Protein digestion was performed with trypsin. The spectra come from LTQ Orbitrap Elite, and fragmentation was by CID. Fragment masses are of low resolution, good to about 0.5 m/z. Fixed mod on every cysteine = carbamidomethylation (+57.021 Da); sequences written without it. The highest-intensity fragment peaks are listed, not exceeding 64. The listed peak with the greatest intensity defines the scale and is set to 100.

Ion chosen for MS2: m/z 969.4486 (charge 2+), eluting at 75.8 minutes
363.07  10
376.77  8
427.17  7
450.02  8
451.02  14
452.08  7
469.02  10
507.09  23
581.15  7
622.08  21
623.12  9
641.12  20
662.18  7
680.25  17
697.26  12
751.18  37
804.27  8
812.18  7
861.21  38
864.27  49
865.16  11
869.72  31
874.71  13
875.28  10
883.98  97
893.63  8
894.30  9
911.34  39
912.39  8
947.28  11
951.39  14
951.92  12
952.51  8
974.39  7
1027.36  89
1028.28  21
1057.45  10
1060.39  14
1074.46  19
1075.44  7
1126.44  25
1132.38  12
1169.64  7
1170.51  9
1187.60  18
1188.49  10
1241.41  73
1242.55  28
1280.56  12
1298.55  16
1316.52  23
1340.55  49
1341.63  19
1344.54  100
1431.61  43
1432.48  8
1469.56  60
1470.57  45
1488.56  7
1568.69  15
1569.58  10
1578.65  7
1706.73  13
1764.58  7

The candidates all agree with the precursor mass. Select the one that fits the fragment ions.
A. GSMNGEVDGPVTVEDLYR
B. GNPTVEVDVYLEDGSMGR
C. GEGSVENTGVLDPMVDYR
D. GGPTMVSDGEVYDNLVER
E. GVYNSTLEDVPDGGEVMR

The answer is B. How many b and y ions match? 1 for A, 23 for B, 1 for C, 2 for D and 4 for E.

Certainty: confident
Annotation: 363.07 y3 | 450.02 y4 | 451.02 b5-H2O | 469.02 b5 | 507.09 y5 | 581.15 b6-NH3 | 622.08 y6 | 623.12 y6 13C | 680.25 b7-NH3 | 697.26 b7 | 751.18 y7 | 812.18 b8 | 864.27 y8 | 865.16 y8 13C | 883.98 y16++ | 894.30 b9-NH3 | 911.34 b9 | 912.39 b9 13C | 1027.36 y9 | 1028.28 y9 13C | 1057.45 b10-NH3 | 1074.46 b10 | 1075.44 b10 13C | 1126.44 y10 | 1169.64 b11-H2O | 1170.51 b11-NH3 | 1187.60 b11 | 1188.49 b11 13C | 1241.41 y11 | 1242.55 y11 13C | 1298.55 b12-H2O | 1316.52 b12 | 1340.55 y12 | 1341.63 y12 13C | 1431.61 b13 | 1432.48 b13 13C | 1469.56 y13 | 1470.57 y13 13C | 1488.56 b14 | 1568.69 y14 | 1569.58 y14 13C | 1706.73 b16